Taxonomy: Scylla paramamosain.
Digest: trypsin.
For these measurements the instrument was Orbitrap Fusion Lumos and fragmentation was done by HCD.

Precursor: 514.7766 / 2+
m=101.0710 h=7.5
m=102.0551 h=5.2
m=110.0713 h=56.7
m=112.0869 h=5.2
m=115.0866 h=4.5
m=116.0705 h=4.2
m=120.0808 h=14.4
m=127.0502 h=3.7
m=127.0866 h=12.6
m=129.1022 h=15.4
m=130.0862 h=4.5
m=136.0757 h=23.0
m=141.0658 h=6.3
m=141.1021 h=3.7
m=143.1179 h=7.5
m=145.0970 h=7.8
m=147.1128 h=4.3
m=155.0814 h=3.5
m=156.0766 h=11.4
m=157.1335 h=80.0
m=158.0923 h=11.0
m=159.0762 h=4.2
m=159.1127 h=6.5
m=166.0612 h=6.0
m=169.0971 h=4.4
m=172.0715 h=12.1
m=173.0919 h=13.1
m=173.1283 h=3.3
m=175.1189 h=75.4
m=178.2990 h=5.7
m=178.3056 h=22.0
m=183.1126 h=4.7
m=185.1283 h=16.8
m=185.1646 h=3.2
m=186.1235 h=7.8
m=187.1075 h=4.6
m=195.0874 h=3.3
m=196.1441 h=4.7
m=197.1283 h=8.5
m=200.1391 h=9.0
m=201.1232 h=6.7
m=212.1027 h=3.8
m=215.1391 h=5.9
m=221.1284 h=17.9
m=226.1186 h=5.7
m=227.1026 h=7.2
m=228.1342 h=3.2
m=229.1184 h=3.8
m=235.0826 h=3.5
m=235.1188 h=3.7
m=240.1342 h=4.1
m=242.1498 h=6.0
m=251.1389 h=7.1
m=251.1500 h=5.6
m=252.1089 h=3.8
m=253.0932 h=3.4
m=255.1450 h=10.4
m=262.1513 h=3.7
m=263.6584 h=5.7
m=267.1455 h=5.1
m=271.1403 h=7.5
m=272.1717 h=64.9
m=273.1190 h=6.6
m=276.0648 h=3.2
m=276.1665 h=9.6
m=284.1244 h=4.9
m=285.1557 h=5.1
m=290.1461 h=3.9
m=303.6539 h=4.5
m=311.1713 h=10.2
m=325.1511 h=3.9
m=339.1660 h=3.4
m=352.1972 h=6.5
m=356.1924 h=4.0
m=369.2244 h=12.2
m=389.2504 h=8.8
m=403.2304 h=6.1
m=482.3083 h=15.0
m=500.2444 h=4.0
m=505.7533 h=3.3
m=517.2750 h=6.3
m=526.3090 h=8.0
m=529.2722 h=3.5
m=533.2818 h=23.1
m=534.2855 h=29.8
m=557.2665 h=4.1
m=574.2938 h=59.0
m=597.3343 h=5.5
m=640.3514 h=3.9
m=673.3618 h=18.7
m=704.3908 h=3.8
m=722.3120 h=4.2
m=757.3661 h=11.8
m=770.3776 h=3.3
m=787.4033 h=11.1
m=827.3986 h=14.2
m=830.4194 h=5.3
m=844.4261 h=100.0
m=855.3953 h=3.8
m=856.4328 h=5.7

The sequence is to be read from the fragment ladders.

The precursor, m/z 514.7766 with charge state 2+, has neutral mass 1027.539 Da.

y series, C-terminal residue first, counted from water plus a proton (19.018):
y1 175.1189: +156.1011 = R
y2 290.1461: +115.0272 = D
y3 403.2304: +113.0843 = L/I
y4 517.2750: +114.0446 = N
y5 574.2938: +57.0188 = G
y6 673.3618: +99.0680 = V
y7 787.4033: +114.0415 = N
y8 844.4261: +57.0228 = G
Last y -> MH+ (whole peptide): 184.12 = a gap (could be A + L/I, in either order)

In the b series, reading runs from the N-terminus and begins at a proton (1.007):
b2 185.1283: +184.1210 = a gap (could be A + L/I, in either order)
b3 242.1498: +57.0215 = G
b4 356.1924: +114.0426 = N

So far the sequence reads <184.1210>GNVGNLDR, with masses in place of the unread parts. L is written for L/I.

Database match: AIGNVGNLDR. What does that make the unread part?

AI weighs 184.121, for the gap of 184.1210.
Calculated mass 1027.541 Da; observed 1027.539 Da.

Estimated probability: 99%
Peak labels:
112.0869,imm(R-NH3)
157.1335,a2
158.0923,y1-NH3
175.1189,y1
185.1283,b2
242.1498,b3
271.1403,internal-GNV
273.1190,y2-NH3
285.1557,internal-IGN
290.1461,y2
339.1660,b4-NH3
356.1924,b4
403.2304,y3
500.2444,y4-NH3
517.2750,y4
557.2665,y5-NH3
574.2938,y5
673.3618,y6
770.3776,y7-NH3
787.4033,y7
827.3986,y8-NH3
844.4261,y8